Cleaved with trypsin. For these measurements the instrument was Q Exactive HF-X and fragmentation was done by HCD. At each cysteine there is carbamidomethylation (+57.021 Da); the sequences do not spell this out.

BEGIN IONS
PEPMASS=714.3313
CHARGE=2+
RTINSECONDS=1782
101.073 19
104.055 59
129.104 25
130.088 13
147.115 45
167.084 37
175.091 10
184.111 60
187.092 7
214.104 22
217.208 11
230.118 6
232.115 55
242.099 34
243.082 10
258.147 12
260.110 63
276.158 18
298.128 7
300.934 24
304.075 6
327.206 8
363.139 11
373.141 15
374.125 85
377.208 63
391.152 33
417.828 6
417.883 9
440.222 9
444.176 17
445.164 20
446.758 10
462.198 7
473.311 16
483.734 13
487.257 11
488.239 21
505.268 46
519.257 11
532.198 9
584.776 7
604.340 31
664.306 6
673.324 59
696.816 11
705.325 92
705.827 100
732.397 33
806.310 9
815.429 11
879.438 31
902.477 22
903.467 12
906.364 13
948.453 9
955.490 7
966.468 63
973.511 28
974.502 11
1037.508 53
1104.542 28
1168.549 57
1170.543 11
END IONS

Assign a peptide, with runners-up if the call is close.
QMMASM[+15.9949]QVQTEK (confident, 99%)

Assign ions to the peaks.
705.83 parent-H2O^2 isotope; 705.33 parent-H2O^2; 374.13 b3-NH3; 377.21 y3; 966.47 y8; 260.11 b2; 104.06 imm(M); 1168.55 y10; 232.12 a2; 1037.51 y9; 505.27 y4; 147.12 y1; 242.10 b2-H2O; 732.40 y6; 391.15 b3; 879.44 y7; 604.34 y5; 973.51 y9-CH4SO; 1104.54 y10-CH4SO; 129.10 y1-H2O; 488.24 y4-NH3; 445.16 b4-NH3; 101.07 a1; 276.16 y2; 444.18 b4-H2O; 373.14 b3-H2O; 130.09 y1-NH3; 906.36 b8-NH3; 483.73 y8^2; 258.15 y2-H2O; 487.26 y4-H2O; 519.26 y9^2; 363.14 int(SM[+15.9949]Q); 243.08 b2-NH3; 948.45 y8-H2O; 440.22 y7^2; 532.20 b5-NH3; 806.31 b7-H2O; 584.78 y10^2; 230.12 int(QT)

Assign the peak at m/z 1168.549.
For m/z 1168.549, the assignment is y10: the last 10 residues (MASMQVQTEK), charge 1+.

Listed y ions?
y1, y2, y3, y4, y5, y6, y7, y8, y9 and y10.

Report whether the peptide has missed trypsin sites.
No missed sites.